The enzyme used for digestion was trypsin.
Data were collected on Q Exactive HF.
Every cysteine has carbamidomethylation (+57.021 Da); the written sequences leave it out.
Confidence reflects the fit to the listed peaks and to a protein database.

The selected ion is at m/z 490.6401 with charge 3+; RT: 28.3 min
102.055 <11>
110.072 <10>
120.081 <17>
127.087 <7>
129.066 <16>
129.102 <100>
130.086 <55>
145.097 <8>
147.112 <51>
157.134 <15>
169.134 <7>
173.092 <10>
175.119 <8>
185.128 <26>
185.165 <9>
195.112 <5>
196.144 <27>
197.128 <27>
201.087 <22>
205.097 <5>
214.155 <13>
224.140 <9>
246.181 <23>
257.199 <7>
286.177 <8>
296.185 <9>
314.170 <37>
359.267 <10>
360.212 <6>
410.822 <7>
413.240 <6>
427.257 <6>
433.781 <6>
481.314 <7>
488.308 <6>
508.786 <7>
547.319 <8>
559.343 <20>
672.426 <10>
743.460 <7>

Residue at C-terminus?
Lysine (K).

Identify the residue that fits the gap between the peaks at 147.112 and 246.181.
A gap of 99.069 fits valine (V), residue mass 99.068.

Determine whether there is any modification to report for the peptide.
No.

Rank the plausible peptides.
QIKKQTALAELVK
Match confidence: 0.99

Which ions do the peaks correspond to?
147.112 y1
246.181 y2
359.267 y3
488.308 y4
559.343 y5
672.426 y6
743.460 y7
129.102 y1-18
130.086 y1-17
224.140 b2-18
481.314 b4-17
547.319 b10-18(2+)
214.155 a2
286.177 int(TAL)
314.170 int(LAE)
413.240 int(AELV)
427.257 int(LAEL)
102.055 imm. E

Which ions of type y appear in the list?
y1, y2, y3, y4, y5, y6 and y7.

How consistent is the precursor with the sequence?
The calculated m/z is 490.6398, so the error is +0.5 ppm.

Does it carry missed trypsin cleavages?
2, after K3 and K4.